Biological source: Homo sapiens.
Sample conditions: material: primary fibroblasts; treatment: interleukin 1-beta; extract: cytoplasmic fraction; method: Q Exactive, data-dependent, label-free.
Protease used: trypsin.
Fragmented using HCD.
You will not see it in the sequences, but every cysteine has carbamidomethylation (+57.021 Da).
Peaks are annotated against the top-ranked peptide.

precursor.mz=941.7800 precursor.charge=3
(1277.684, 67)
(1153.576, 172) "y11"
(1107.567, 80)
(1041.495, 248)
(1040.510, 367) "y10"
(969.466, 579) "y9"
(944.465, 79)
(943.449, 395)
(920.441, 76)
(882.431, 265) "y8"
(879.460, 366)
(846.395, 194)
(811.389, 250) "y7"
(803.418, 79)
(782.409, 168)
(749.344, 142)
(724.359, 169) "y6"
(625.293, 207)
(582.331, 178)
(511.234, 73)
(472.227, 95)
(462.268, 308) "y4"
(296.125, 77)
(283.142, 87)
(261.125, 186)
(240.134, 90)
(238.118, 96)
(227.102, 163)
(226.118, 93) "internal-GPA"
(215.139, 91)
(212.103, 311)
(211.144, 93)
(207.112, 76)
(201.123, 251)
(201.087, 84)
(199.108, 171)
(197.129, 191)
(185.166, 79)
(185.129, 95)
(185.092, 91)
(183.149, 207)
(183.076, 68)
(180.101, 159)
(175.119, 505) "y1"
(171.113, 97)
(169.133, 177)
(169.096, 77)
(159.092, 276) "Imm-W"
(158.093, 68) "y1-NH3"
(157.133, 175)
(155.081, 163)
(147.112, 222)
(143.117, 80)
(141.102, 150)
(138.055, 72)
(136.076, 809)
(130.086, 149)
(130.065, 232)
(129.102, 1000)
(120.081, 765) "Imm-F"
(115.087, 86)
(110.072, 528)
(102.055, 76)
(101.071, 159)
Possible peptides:
1. (+42.01)-WSPTGPATSNPNSSIMLASASFDSTVR	90%
Mods: acetylation on the N-terminus
Error: +0.0 ppm
Share of listed intensity explained: 29%
Bond coverage: 8 of 26
From protein: F-box-like/WD repeat-containing protein TBL1Y (TBL1Y, Q9BQ87)
Protein's organism: Homo sapiens
Neutral mass: 2822.318 Da